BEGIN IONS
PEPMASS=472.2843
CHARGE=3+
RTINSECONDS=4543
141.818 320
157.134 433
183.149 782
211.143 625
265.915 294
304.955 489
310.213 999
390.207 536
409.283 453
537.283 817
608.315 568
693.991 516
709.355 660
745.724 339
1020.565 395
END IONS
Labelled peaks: 157.134 = a2 | 183.149 = internal PI-CO | 211.143 = internal PI | 310.213 = internal PIV | 390.207 = y3 | 537.283 = y4 | 608.315 = y5 | 709.355 = y6 | 1020.565 = y9
Putative peptide: IAPIVVLTAFSQR (highly likely, 90%)
Modifications: none | Calculated mass: 1413.8344 Da | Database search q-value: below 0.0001 | Source protein: Transcriptional regulatory protein PdtaR (pdtaR, P9WGM3) | Organism: Mycobacterium tuberculosis | Observed mass: 1413.831 Da | Order not shown by the fragments: I1-I4, V5-L7, S11-R13

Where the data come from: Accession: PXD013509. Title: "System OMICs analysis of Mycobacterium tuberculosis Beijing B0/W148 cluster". organism=Mycobacterium tuberculosis. Experimental condition: material: cells; medium: Middlebrook 7H9 with OADC; extract: whole-cell lysate, in-gel trypsin digest. Proteins were cut into peptides with trypsin. MS instrument: Q Exactive.